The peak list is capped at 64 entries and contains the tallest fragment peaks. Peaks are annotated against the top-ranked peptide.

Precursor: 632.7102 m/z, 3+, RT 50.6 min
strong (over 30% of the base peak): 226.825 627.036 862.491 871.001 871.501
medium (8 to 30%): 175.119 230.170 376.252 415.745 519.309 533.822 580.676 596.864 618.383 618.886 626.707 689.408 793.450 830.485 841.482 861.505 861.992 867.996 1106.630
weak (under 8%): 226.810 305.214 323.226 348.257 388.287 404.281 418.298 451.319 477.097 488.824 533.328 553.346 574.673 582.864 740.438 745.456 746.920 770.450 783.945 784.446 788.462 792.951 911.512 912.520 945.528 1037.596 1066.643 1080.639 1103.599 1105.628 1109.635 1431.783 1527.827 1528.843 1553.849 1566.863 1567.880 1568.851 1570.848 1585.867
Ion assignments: {"175.119": "y1", "830.485": "y7", "415.745": "y7++", "689.408": "y9++", "746.920": "y10++", "404.281": "b1", "519.309": "b2", "1066.643": "b4", "533.822": "b4++", "618.886": "b6++", "740.438": "b8++", "861.505": "b10++", "788.462": "b9-NH3++", "626.707": "precursor-H2O+++", "627.036": "precursor-NH3+++", "305.214": "intact tag"}
Sequences that fit:
1) [TMTpro]-VDK[TMTpro]DAVSRLER | almost certain
Precursor mass error: +0.1 ppm
Intensity explained: 27%
Backbone bonds with an ion: 6 of 10
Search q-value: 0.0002
Observed mass: 1895.109 Da
Residues the ladder does not order: K3-D4, A5-V6, S7-R8, L9-E10

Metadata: Digested with trypsin. Spectra from Orbitrap Fusion Lumos.